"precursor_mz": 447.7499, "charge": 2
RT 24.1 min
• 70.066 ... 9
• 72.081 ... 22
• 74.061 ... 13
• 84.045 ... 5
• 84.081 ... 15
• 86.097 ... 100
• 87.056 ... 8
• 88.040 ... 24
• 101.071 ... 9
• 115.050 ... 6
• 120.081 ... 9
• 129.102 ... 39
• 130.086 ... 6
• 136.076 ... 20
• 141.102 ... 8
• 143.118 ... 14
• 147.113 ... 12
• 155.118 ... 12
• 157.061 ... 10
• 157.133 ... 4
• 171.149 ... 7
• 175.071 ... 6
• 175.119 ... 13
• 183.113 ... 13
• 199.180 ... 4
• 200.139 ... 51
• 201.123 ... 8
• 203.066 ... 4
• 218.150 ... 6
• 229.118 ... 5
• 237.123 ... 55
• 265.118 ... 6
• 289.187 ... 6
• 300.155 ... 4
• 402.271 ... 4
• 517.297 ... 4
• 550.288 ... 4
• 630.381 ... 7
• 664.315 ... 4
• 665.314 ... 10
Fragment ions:
74.061  a1
84.081  immonium K-NH3
86.097  immonium L/I
88.040  immonium D
129.102  y1-H2O
130.086  y1-NH3
136.076  immonium Y
147.113  y1
200.139  y2-H2O
201.123  y2-NH3
218.150  y2
229.118  internal-LD
237.123  a2
265.118  b2
289.187  y3
300.155  internal-DIA
402.271  y4
517.297  y5
630.381  y6
Peptide call: TYLDIAAK (near certain, 99%)
Mods: none
Formula: C41H67N9O13
Monoisotopic mass: 893.4858 Da
Error: -0.7 ppm
Share of listed intensity explained: 68%
Organism: Aliivibrio salmonicida
Order not shown by the fragments: T1-Y2

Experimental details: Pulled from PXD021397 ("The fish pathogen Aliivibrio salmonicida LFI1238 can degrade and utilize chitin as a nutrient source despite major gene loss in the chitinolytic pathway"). This one is from Aliivibrio salmonicida LFI1238. Experimental condition: strain: LFI1238; medium: minimal medium with 1% beta-chitin as sole carbon source; time: mid-exponential phase. Proteins were digested with trypsin. Spectra were acquired by HCD fragmentation; the instrument was Q Exactive.